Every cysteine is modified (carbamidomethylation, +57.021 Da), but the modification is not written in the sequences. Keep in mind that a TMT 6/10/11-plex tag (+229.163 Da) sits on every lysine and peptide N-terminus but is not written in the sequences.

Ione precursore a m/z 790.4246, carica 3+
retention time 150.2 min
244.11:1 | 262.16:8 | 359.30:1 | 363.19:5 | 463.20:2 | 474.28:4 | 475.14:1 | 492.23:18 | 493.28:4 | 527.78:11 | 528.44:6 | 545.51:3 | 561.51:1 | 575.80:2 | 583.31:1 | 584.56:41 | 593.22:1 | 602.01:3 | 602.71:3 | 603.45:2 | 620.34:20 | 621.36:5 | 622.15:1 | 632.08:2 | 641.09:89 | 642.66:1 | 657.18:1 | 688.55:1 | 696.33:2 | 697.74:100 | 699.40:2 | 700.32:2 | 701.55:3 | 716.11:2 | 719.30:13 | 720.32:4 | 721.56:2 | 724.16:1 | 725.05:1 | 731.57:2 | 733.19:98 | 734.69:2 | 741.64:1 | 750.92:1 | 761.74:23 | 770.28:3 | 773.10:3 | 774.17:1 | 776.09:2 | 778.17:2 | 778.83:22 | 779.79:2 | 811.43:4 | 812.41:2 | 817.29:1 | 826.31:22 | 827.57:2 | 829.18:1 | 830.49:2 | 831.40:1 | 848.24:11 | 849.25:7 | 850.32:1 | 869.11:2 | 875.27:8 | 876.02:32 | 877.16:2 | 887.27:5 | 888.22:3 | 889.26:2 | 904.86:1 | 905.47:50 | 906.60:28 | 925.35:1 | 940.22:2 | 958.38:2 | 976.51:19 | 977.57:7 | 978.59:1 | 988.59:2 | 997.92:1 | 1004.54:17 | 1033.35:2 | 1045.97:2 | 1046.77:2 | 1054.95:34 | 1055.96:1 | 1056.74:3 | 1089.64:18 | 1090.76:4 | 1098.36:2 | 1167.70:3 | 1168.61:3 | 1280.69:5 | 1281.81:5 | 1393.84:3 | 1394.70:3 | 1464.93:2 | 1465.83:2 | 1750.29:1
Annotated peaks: y(2) 262.16; y(3) 363.19; y(4) 492.23; y(5) 620.34; y(6) 719.30; y(8) 905.47; y(9) 976.51; y(10) 1089.64; y(10)++ 545.51; y(11)++ 602.01; b(5) 811.43; b(7)++ 527.78; b(8) 1167.70; b(8)++ 584.56; b(9) 1280.69; b(9)++ 641.09; b(10) 1393.84; b(10)++ 697.74; b(11) 1464.93; b(11)++ 733.19; b(12)++ 761.74; b(13)++ 826.31; b(17)++ 1054.95; y(4)-H2O 474.28; b(9)-H2O++ 632.08; y(4)-H2O M+1 475.14; y(4) M+1 493.28; y(5) M+1 621.36; y(6) M+1 720.32; b(5) M+1 812.41; y(8) M+1 906.60; y(9) M+1 977.57; y(10) M+1 1090.76; b(11) M+1 1465.83
Possible peptides:
1) AYYALNELLLAGEVQETSR [99%]
Elemental formula: C103[13C]4H170N25[15N]O34
Calculated monoisotopic mass: 2368.2477 Da
Bonds covered: 12 of 18
Taxon: Paratrimastix pyriformis
Residues the ladder does not order: A1-L5, N6-E7, S18-R19

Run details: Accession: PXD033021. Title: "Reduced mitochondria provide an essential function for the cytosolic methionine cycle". Sample organism: Paratrimastix pyriformis. Recorded for this sample: material: cells; tmt channels: differential centrifugation subcellular fractions (LOPIT). The sample was digested using trypsin. MS instrument: Orbitrap Fusion | fragmentation: CID. Fragment masses are of low resolution, good to about 0.5 m/z.